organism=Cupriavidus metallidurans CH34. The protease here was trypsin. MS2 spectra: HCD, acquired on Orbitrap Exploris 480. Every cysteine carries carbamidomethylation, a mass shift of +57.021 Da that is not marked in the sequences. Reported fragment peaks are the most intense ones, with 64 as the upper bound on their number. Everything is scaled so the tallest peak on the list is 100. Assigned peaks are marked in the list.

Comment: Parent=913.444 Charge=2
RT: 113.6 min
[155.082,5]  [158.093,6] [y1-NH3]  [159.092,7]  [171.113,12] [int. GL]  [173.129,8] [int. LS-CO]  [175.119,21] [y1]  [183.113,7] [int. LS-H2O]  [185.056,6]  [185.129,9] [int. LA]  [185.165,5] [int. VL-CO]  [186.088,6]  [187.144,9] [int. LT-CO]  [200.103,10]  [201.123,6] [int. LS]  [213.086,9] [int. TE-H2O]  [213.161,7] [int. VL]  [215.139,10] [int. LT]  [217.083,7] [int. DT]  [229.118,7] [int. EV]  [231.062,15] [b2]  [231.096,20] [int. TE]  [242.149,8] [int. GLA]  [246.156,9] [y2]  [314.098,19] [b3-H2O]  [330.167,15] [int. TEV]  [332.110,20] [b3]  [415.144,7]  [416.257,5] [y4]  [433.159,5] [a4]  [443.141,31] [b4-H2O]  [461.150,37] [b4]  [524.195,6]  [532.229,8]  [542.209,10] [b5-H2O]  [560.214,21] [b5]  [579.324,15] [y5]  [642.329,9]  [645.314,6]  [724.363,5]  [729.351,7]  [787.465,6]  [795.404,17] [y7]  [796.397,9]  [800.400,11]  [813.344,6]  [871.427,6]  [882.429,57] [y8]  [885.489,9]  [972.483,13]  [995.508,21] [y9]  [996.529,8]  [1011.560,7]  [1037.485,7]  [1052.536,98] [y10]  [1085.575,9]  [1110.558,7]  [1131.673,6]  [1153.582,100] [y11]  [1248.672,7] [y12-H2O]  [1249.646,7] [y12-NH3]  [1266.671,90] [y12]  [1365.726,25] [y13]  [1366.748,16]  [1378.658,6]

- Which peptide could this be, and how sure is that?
  N(deam)DTEVLTGLSSEYGLAR (very high, 98%)

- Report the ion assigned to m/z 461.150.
  The ion observed at m/z 461.150 is b4. It represents the first 4 residues (NDTE), charge 1+.

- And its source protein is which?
  Phosphomethylpyrimidine synthase (thiC, Q1LS28), residues 96 to 112.

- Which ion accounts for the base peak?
  The ion observed at m/z 1153.582 is y11. It represents the last 11 residues (TGLSSEYGLAR), charge 1+.

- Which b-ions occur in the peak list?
  b2, b3, b4 and b5.